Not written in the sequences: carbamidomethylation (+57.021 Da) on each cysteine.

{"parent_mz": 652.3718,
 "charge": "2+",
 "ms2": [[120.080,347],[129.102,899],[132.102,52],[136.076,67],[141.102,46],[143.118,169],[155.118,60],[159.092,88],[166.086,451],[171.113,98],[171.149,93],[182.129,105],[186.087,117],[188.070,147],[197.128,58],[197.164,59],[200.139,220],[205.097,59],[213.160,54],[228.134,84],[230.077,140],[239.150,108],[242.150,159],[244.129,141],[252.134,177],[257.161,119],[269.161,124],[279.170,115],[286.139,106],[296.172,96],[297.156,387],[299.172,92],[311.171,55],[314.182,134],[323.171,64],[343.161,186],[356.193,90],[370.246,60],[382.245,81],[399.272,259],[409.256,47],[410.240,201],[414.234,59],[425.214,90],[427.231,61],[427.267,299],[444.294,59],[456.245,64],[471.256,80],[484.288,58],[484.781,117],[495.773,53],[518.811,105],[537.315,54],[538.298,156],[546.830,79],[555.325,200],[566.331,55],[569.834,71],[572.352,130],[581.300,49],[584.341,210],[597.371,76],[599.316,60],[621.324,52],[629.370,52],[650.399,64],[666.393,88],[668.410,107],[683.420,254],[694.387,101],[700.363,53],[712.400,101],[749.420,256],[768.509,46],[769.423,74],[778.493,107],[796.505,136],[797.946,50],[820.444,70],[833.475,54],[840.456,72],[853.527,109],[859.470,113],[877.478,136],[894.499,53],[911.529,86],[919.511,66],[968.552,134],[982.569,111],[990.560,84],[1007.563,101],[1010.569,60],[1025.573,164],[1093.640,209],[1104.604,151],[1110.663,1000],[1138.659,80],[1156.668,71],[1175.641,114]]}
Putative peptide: KANIQKLGDGLF
ID confidence: 0.99
Modifications: none | Intensity explained: 56% | Bond coverage: 11 of 11 | Order not fixed by the main ion series: none
Ions assigned: 120.080 (imm(F)), 166.086 (y1+), 182.129 (b2-H2O+), 200.139 (b2+), 230.077 (int(GDG)), 279.170 (y2+), 286.139 (int(LGD)), 296.172 (b3-H2O+), 297.156 (b3-NH3+), 299.172 (int(ANI)), 314.182 (b3+), 343.161 (int(LGDG)), 356.193 (int(NIQ)), 370.246 (int(IQK)), 399.272 (a4+), 409.256 (b4-H2O+), 410.240 (b4-NH3+), 414.234 (int(KLGD)), 427.231 (int(ANIQ)), 427.267 (b4+), 484.288 (int(NIQK)), 484.781 (b9++), 537.315 (b5-H2O+), 538.298 (b5-NH3+), 555.325 (b5+), 569.834 (b11++), 621.324 (y6+), 666.393 (b6-NH3+), 683.420 (b6+), 749.420 (y7+), 768.509 (a7+), 778.493 (b7-H2O+), 796.505 (b7+), 853.527 (b8+), 859.470 (y8-H2O+), 877.478 (y8+), 968.552 (b9+), 990.560 (y9+), 1007.563 (b10-H2O+), 1025.573 (b10+), 1104.604 (y10+), 1110.663 (a11+), 1138.659 (b11+), 1175.641 (y11+)

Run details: The sample under study is from Caenorhabditis elegans. Sample conditions: strain: syp-4::ha(ie29); gfp::cosa-1(meIs8); genotype: HA-tagged SYP-4, GFP-tagged COSA-1; material: meiotic nuclei from germline; time: young adult (48 hours after L1); medium: peptone-enriched nematode growth medium with E. coli OP50; treatment: bait: anti-HA antibody (SYP-4::HA); extract: anti-HA immunoprecipitation, in-gel digestion. Enzymatic digestion was performed using chymotrypsin.